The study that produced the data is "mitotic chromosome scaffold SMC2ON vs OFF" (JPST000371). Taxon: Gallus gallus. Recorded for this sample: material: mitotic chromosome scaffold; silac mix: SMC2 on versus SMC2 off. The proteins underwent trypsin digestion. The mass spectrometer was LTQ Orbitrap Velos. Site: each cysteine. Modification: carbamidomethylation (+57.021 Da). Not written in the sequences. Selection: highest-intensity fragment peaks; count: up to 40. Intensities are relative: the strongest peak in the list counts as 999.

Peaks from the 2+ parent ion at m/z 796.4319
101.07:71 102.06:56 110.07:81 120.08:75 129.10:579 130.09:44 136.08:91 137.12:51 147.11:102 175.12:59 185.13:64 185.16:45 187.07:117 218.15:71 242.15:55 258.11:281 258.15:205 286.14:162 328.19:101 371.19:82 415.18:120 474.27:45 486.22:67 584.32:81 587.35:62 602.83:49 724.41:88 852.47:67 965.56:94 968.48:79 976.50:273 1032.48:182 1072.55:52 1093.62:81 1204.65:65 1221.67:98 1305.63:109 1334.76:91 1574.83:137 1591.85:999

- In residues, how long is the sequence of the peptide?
  The peptide has 14 residues.

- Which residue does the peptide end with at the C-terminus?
  Lysine, i.e. K.

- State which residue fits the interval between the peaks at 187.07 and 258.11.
  It works out to 71.04, which fits alanine (A) (residue mass 71.04).

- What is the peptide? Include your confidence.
  DAALQQLQHLQQAK (confidence 0.99)

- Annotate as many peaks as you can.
  * 101.07 = Q immonium
* 110.07 = H immonium
* 129.10 = y1-H2O
* 130.09 = y1-NH3
* 147.11 = y1
* 187.07 = b2
* 218.15 = y2
* 258.11 = b3
* 371.19 = b4
* 474.27 = y4
* 587.35 = y5
* 724.41 = y6
* 852.47 = y7
* 965.56 = y8
* 1093.62 = y9
* 1204.65 = y10-NH3
* 1221.67 = y10
* 1334.76 = y11
* 1591.85 = p

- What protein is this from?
  Nuclear mitotic apparatus protein 1 (NUMA1, A0A8V0XFM5), residues 810 to 823; the same sequence is also encoded elsewhere (other genes: 1).